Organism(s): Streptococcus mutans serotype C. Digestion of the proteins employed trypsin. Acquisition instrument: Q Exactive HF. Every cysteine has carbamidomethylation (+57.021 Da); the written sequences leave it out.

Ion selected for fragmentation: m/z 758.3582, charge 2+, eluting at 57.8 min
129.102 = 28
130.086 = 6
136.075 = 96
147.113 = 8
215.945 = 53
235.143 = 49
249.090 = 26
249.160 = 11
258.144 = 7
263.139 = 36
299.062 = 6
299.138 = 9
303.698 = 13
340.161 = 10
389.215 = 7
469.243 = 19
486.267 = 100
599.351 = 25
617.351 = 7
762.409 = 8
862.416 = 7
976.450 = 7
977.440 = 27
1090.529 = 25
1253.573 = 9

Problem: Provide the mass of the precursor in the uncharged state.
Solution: 1514.702 Da = 2 × (m/z − 1.00728).

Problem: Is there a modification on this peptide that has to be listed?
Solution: The answer is yes: oxidation on M1.

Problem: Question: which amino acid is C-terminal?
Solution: Lysine (K).

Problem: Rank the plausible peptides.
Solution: M[Oxidation]TNYDLYLPNQK
Match confidence: almost certain
Runners-up: none in contention

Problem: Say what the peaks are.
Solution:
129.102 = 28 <y1-H2O>
130.086 = 6 <y1-NH3>
136.075 = 96 <imm Y>
147.113 = 8 <y1>
215.945 = 53 <n/a>
235.143 = 49 <n/a>
249.090 = 26 <b2>
249.160 = 11 <n/a>
258.144 = 7 <y2-NH3>
263.139 = 36 <n/a>
299.062 = 6 <n/a>
299.138 = 9 <n/a>
303.698 = 13 <n/a>
340.161 = 10 <int. PNQ>
389.215 = 7 <y3>
469.243 = 19 <y4-NH3>
486.267 = 100 <y4>
599.351 = 25 <y5>
617.351 = 7 <n/a>
762.409 = 8 <y6>
862.416 = 7 <n/a>
976.450 = 7 <n/a>
977.440 = 27 <n/a>
1090.529 = 25 <n/a>
1253.573 = 9 <n/a>

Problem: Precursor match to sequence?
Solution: The calculated value is m/z 758.3610, and the resulting error is -3.7 ppm.

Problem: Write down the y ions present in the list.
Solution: y1, y3, y4, y5 and y6.